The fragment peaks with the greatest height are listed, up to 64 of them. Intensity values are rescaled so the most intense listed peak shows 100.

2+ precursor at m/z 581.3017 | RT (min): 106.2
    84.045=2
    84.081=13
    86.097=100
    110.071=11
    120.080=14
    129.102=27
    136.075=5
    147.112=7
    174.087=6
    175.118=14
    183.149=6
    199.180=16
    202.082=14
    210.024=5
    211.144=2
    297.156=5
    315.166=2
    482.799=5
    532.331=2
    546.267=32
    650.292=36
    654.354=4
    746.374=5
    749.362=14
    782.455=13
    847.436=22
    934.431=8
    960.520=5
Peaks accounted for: 147.112 [y1 +K]; 546.267 [y6]; 746.374 [y8 +SL]; 847.436 [y9 +T]; 960.520 [y10 +L]; 202.082 [b2 +NS]; 315.166 [b3 +L]; 129.102 [y1-H2O]; 297.156 [b3-H2O]; 174.087 [a2]; 183.149 [int LP-CO]; 211.144 [int LP]; 84.081 [imm. K-NH3]; 86.097 [imm. L/I]
Top candidate: NSLTSLPMGGGK
Probability: 0.90
Elemental formula: C48H84N14O17S
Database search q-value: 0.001
Protein's organism: Pseudomonas putida

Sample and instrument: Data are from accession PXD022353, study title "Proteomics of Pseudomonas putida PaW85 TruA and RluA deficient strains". The sample was prepared from Pseudomonas putida KT2440. Experimental condition: strain: PaW85 (KT2440 isogenic); material: whole cells; genotype: wild type; medium: M9 glucose + casamino acids; time: mid-log phase. Enzyme: trypsin. Spectra were acquired on LTQ Orbitrap XL.